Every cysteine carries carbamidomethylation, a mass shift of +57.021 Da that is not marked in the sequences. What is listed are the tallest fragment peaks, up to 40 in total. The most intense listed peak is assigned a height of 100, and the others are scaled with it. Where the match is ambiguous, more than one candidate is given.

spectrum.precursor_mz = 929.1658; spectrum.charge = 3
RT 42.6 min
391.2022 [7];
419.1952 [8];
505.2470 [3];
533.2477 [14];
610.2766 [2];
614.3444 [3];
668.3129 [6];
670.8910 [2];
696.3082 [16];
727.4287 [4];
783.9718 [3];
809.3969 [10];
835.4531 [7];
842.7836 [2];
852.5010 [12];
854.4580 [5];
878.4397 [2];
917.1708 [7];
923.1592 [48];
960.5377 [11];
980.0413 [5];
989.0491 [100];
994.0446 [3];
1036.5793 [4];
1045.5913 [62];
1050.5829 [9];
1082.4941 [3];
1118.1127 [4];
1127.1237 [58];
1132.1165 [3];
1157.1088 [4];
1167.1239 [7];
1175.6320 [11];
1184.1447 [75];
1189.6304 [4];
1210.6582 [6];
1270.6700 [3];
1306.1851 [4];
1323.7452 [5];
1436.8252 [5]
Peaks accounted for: y12²⁺ = 614.3444, y13²⁺ = 670.8910, y14²⁺ = 727.4287, y15²⁺ = 783.9718, y16²⁺ = 852.5010, y18²⁺ = 960.5377, y19²⁺ = 989.0491, y20²⁺ = 1045.5913, y21²⁺ = 1127.1237, y22²⁺ = 1184.1447, y23³⁺ = 835.4531, y24³⁺ = 854.4580, b5 = 533.2477, b6 = 696.3082, b7 = 809.3969, b10 = 1082.4941, b11²⁺ = 610.2766, b21²⁺ = 1157.1088, b24²⁺ = 1270.6700, b25²⁺ = 1306.1851, y12-NH3 = 1210.6582, y13-NH3 = 1323.7452, y14-NH3 = 1436.8252, y19-H2O²⁺ = 980.0413, y20-H2O²⁺ = 1036.5793, y21-H2O²⁺ = 1118.1127, y22-NH3²⁺ = 1175.6320, a6 = 668.3129, prec-H2O³⁺ = 923.1592
Top candidate: [-17.0265]-QLGHNYIGSEHLLLGLLREGEGVAAR
Assignment confidence: 0.99
PTMs: cyclisation to pyroglutamate on the N-terminus
Theoretical neutral mass: 2784.4671 Da
Error: +3.0 ppm
Matched intensity: 90%
Cleavages seen: 15 of 25

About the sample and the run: In terms of species, the sample is from Arabidopsis thaliana. Conditions of this sample: material: rosette leaf, StrepTactin affinity eluate. The peptides result from digestion with trypsin. MS used: Q Exactive.